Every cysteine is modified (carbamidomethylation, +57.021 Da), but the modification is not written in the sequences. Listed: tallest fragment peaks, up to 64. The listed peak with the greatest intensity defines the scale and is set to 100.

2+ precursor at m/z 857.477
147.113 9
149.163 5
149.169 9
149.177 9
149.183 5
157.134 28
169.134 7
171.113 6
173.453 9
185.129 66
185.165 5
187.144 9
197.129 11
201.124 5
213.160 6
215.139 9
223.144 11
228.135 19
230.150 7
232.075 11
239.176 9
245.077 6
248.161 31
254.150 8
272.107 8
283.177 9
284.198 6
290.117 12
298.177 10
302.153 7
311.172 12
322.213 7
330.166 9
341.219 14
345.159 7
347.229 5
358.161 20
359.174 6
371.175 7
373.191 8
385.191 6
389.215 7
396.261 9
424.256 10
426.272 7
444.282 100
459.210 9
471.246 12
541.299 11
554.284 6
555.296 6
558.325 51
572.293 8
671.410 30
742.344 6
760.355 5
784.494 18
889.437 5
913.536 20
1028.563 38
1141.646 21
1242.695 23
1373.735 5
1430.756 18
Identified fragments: y1 at 147.11, y2 at 248.16, y3 at 347.23, y4 at 444.28, y5 at 558.33, y6 at 671.41, y7 at 784.49, y8 at 913.54, y9 at 1028.56, y10 at 1141.65, y11 at 1242.70, y12 at 1373.74, y13 at 1430.76, b2 at 185.13, b3 at 284.20, b4 at 341.22, y2-H2O at 230.15, y4-H2O at 426.27, y5-NH3 at 541.30, b6-H2O at 555.30, a2 at 157.13, internal PV-CO at 169.13, internal AV at 171.11, internal TL-CO at 187.14, internal PV at 197.13, internal VT at 201.12, internal TL at 215.14, internal IN at 228.14, internal DE at 245.08, internal GMT-H2O at 272.11, internal GMT at 290.12, internal PVT at 298.18, internal NPV at 311.17, internal TLD at 330.17, internal LDE at 358.16, internal AVGM at 359.17, internal INPV at 424.26, internal TLDE at 459.21, internal LDEI at 471.25
Call: IAVGMTLDEIINPVTK (high)
Modifications: none
Calculated mass: 1712.9383 Da
Neutral mass: 1712.939 Da
Order not shown by the fragments: I1-A2

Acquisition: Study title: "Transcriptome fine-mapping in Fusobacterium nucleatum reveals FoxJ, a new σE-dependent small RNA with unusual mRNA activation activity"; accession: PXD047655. Organism: Fusobacterium nucleatum subsp. nucleatum ATCC 23726. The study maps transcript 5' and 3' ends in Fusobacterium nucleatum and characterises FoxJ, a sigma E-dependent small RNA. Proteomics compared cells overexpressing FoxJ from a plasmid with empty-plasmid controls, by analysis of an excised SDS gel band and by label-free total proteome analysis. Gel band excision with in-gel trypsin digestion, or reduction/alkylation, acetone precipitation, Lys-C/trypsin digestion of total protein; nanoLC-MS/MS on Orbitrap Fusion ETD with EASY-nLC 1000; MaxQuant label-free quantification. Sample conditions: strain: ATCC 23726; material: cells; genome: NZ_CP028109.1. Proteolytic enzyme: trypsin. Note that the data were acquired on Orbitrap Fusion with HCD fragmentation.